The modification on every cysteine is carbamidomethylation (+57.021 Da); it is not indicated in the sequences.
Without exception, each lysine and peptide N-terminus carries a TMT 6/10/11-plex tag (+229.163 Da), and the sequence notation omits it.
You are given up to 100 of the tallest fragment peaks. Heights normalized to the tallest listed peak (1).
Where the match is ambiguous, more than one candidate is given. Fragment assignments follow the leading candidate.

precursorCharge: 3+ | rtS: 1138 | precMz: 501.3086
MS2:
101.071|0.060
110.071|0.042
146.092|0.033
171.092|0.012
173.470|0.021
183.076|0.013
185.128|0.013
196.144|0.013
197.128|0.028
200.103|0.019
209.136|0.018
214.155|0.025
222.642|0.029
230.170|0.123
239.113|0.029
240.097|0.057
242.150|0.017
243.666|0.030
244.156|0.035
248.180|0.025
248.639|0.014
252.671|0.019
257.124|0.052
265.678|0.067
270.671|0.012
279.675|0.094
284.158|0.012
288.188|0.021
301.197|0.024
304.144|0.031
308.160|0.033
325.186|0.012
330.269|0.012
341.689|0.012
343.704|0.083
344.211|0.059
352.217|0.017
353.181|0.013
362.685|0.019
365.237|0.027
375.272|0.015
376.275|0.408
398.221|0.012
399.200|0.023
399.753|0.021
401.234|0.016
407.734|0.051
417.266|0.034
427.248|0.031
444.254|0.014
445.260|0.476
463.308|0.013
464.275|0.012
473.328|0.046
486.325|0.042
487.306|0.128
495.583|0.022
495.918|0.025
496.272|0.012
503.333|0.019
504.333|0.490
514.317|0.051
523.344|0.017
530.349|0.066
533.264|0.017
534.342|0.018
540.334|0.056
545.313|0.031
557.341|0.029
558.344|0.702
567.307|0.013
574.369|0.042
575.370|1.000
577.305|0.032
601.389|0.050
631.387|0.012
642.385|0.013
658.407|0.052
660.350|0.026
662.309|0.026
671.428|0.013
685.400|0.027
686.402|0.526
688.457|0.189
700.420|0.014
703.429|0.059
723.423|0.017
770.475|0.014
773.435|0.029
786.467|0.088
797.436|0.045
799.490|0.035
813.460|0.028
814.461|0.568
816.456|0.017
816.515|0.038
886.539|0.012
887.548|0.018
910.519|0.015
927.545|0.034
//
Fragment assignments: 376.275: y1+ +K, 504.333: y2+ +Q, 252.671: y2++, 575.370: y3+ +A, 288.188: y3++, 688.457: y4+ +I, 816.515: y5+ +Q, 344.211: b1+ +N, 445.260: b2+ +T, 558.344: b3+ +L, 686.402: b4+ +Q, 814.461: b5+ +Q, 927.545: b6+ +I, 486.325: y2-H2O+, 487.306: y2-NH3+, 244.156: y2-NH3++, 279.675: y3-NH3++, 671.428: y4-NH3+, 799.490: y5-NH3+, 464.275: y6-NH3++, 427.248: b2-H2O+, 540.334: b3-H2O+, 797.436: b5-NH3+, 910.519: b6-NH3+, 417.266: a2+, 530.349: a3+, 658.407: a4+, 786.467: a5+, 185.128: int(IA), 200.103: int(AQ), 214.155: int(LQ-CO), 242.150: int(LQ), 257.124: int(QQ), 101.071: imm. Q, 230.170: cleaved tag
Matches:
- NTLQQIAQK: 99%
Error: +0.7 ppm; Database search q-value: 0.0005; From protein: Prefoldin subunit 2 (CTHT_0053930, G0SBK7); Protein's organism: Chaetomium thermophilum

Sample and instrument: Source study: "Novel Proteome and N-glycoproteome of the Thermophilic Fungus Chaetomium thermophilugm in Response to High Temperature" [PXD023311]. The sample was taken from Thermochaetoides thermophila. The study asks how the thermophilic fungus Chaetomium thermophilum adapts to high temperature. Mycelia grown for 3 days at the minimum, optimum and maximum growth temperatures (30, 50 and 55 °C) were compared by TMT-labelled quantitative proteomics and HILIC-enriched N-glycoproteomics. Sample conditions: strain: CGMCC 3.17990; material: mycelium; medium: CCM medium; time: 3 days growth; temperature: 30, 50 and 55 °C mixed in one TMT set; fraction: 2. Proteolysis: trypsin. The peptide ions were fragmented by HCD; the mass spectrometer was Q Exactive Plus.